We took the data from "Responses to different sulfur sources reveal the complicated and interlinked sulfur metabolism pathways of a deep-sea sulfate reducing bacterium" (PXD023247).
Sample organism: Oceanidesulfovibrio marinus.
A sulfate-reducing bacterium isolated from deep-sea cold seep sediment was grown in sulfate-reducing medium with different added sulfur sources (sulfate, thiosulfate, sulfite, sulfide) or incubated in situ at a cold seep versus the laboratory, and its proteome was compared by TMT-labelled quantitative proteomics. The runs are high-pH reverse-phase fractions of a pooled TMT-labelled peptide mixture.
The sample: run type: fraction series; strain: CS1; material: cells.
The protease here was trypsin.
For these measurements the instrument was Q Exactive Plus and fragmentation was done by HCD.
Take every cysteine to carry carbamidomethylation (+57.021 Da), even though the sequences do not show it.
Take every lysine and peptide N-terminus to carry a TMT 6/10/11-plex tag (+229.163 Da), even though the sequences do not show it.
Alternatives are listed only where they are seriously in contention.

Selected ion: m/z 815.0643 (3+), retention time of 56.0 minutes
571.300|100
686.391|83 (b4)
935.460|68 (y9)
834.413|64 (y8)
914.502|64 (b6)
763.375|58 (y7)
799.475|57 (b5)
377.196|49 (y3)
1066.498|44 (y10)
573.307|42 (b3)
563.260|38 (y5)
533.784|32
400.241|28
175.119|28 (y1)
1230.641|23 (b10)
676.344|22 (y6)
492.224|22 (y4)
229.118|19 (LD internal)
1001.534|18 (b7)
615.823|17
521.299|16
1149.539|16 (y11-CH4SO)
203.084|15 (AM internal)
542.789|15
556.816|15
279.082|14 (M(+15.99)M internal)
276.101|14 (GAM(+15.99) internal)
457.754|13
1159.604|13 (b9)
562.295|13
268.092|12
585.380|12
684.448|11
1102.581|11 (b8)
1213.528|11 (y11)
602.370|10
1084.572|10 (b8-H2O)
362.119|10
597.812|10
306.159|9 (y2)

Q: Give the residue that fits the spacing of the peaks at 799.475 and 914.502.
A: The two peaks differ by 115.027; this matches aspartate (D), residue mass 115.027.

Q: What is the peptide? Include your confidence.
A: {"DLDLIDSTGAM(+15.99)MTASLADAMR": "95%"}

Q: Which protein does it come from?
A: Glycine betaine ABC transporter substrate-binding protein (DQK91_03140, A0A6P1ZJF1), residues 162 to 182.

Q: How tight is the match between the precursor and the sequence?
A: The calculated m/z comes out at 815.0621, for an error of +2.8 ppm.